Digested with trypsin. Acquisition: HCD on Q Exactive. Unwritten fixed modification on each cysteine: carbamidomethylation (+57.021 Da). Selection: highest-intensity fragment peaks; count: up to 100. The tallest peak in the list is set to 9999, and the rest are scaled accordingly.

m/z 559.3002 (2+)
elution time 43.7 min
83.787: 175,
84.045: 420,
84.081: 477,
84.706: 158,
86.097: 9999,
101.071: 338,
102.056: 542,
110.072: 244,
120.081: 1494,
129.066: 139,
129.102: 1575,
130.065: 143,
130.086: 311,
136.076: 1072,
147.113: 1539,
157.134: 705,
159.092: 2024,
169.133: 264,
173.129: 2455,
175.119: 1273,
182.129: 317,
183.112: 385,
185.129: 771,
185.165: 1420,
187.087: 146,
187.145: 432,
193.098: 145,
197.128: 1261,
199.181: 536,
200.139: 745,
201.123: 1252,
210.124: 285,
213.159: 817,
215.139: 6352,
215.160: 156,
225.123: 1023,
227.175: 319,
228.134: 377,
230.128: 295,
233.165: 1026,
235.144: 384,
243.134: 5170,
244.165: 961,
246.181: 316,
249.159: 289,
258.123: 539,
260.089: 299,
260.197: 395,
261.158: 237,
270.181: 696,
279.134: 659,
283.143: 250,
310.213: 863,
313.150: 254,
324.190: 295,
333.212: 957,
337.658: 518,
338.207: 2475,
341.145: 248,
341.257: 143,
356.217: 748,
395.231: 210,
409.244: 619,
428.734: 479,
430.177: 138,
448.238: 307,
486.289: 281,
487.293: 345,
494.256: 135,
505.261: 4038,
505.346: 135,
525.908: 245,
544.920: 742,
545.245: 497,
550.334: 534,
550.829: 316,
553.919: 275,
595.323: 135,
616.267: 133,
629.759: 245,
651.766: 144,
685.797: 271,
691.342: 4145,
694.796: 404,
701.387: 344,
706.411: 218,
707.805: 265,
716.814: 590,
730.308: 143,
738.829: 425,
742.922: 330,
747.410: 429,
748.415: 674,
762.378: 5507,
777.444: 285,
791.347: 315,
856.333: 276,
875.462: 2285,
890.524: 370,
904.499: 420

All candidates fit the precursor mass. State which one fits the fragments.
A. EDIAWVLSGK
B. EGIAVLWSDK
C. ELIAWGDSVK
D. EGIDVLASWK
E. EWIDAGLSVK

Chosen: C (ELIAWGDSVK).

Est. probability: 99%
Marked peaks:
* 84.045 = immonium E-H2O
* 84.081 = immonium K-NH3
* 86.097 = immonium L/I
* 102.056 = a1
* 129.102 = y1-H2O
* 130.086 = y1-NH3
* 147.113 = y1
* 157.134 = int IA-CO
* 159.092 = immonium W
* 185.129 = int IA
* 199.181 = int LI-CO
* 215.139 = a2
* 225.123 = b2-H2O
* 227.175 = int LI
* 230.128 = int AW-CO
* 243.134 = b2
* 246.181 = y2
* 258.123 = int AW
* 260.089 = int GDS
* 333.212 = y3
* 337.658 = y6-NH3 2+
* 338.207 = b3-H2O
* 356.217 = b3
* 409.244 = b4-H2O
* 448.238 = y4
* 505.261 = y5
* 595.323 = b5-H2O
* 691.342 = y6
* 762.378 = y7
* 875.462 = y8